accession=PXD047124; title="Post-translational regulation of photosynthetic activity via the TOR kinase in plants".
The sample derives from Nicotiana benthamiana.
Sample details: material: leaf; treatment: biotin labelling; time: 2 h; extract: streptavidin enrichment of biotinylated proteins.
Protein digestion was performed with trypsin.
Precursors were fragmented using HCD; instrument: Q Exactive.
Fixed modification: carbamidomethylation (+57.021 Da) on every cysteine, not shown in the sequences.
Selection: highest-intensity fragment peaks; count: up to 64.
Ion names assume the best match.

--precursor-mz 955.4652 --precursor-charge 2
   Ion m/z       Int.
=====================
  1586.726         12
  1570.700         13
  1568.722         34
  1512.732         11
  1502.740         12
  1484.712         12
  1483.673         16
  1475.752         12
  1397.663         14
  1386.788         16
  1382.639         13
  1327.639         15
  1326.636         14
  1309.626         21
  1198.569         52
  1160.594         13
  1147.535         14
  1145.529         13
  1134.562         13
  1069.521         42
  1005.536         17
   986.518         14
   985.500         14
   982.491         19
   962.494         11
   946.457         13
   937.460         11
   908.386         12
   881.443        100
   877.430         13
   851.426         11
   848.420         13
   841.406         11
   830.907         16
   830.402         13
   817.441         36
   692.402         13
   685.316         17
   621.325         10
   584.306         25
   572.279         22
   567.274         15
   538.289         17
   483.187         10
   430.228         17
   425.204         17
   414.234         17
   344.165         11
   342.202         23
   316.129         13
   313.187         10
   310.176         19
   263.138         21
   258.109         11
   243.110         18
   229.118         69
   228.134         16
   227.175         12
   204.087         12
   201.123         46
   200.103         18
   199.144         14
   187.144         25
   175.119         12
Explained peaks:
310.176,y2
425.204,y3
538.289,y4
685.316,y5
881.443,y7
982.491,y8
1069.521,y9
1198.569,y10
1326.636,y11
1397.663,y12
1568.722,y14
229.118,b2
342.202,b3
584.306,b6
841.406,b8
621.325,y5-CH4SO
817.441,y7-CH4SO
1134.562,y10-CH4SO
567.274,b6-NH3
201.123,a2
946.457,prec-H2O 2+
200.103,internal-AQ
227.175,internal-LI
243.110,internal-GNA
258.109,internal-QE
344.165,internal-PVM(ox)
572.279,internal-PVM(ox)LD
1327.639,y11 isotope
Call: DLIGNAQESTPVM(ox)LDYK
Confidence: confident, 99%
Other possibilities: nothing close
Intensity explained: 59% | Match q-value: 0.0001